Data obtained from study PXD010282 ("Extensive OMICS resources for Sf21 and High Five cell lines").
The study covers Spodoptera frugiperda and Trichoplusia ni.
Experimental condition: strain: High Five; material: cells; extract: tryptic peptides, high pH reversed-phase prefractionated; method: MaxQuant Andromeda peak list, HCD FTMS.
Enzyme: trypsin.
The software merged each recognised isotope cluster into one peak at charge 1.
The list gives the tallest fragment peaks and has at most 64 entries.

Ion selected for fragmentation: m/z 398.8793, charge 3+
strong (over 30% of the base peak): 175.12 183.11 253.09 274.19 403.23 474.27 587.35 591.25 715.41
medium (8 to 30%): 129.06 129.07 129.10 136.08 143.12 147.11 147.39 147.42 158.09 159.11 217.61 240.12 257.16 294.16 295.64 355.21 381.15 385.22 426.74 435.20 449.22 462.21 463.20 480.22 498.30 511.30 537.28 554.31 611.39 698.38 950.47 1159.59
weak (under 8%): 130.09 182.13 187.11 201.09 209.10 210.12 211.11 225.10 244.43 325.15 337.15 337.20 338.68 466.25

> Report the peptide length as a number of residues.
10 amino acid residues.

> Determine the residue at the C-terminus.
Arginine (R)

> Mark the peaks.
175.12: y1 +R; 274.19: y2 +V; 403.23: y3 +E; 474.27: y4 +A; 587.35: y5 +L; 715.41: y6 +Q; 426.74: y7^2 +H; 480.22: b4; 158.09: y1-17; 257.16: y2-17; 385.22: y3-18; 698.38: y6-17; 950.47: y8-17; 210.12: b2-18; 211.11: b2-17; 325.15: b3-18; 462.21: b4-18; 463.20: b4-17; 591.25: b5-17; 295.64: b5-18^2; 201.09: AE internal; 225.10: DH-28 internal; 253.09: DH internal

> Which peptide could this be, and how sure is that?
QVDHQLAEVR
Est. probability: 99%